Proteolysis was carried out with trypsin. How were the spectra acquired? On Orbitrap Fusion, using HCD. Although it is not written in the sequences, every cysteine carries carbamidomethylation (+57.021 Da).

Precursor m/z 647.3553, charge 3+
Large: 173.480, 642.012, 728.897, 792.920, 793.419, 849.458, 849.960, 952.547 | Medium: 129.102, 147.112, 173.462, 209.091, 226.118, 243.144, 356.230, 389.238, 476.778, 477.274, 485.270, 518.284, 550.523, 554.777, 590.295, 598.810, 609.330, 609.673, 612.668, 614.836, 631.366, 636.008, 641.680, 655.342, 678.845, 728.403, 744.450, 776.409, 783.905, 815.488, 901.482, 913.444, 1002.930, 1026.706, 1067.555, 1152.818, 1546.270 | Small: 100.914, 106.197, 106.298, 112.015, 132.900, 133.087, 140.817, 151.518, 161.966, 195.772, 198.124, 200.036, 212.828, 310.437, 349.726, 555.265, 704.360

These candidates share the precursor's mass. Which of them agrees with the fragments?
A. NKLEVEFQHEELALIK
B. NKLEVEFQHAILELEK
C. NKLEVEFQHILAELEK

Choice B (NKLEVEFQHAILELEK). Count the b and y ions that match: 10 for A, 17 for B and 13 for C.

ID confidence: 0.99
Explained peaks: y1-18 (129.102); y1 (147.112); b2-17 (226.118); b2 (243.144); b3 (356.230); y3 (389.238); y8^2+ (476.778); b4 (485.270); y4 (518.284); b9-17^2+ (554.777); b10-17^2+ (590.295); b10^2+ (598.810); y5 (631.366); p-17^3+ (641.680); p-17^3+ M+1 (642.012); b11^2+ (655.342); y12^2+ (728.403); y6 (744.450); b13^2+ (776.409); y13-18^2+ (783.905); y13^2+ (792.920); y13^2+ M+1 (793.419); y7 (815.488); y14^2+ (849.458); y14^2+ M+1 (849.960); y8 (952.547)